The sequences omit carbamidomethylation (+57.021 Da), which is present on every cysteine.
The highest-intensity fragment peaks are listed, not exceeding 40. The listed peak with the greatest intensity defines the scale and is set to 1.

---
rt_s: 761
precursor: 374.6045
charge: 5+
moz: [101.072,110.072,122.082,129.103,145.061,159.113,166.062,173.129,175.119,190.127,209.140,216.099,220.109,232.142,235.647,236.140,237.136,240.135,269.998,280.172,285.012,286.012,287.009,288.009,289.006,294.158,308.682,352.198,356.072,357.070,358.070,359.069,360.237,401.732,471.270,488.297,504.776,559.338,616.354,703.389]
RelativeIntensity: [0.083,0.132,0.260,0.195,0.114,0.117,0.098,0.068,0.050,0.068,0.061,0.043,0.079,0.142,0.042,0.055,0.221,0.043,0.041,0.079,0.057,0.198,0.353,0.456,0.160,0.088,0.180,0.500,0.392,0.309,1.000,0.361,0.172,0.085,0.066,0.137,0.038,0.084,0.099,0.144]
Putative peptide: VHGLSKEQTSVSGAQKGR
How sure: 99%
Runners-up: none in contention
Mods: none
From protein: Semenogelin-1 (SEMG1, P04279)
Protein positions: 168-185
Taxon: Homo sapiens
Neutral mass: 1867.986 Da
Peak assignments: 352.198 [y_7++] | 237.136 [b_2+] | 308.682 [y_6++] | 360.237 [y_3+] | 703.389 [y_7+] | 232.142 [y_2+] | 488.297 [y_4+] | 110.072 [Imm-H] | 616.354 [y_6+] | 294.158 [b_3+] | 401.732 [y_8++] | 559.338 [y_5+] | 101.072 [Imm-Q] | 280.172 [y_5++] | 471.270 [y_4-NH3+] | 209.140 [a_2+] | 236.140 [y_4-NH3++] | 175.119 [y_1+] | 216.099 [int(SGA)]

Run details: Origin (species): Homo sapiens. Sample details: material: sperm; extract: acid-extracted protamines, gel bands of protamine 1 and 2. The proteins had been digested by chymotrypsin. Spectrometer: Orbitrap Fusion Lumos.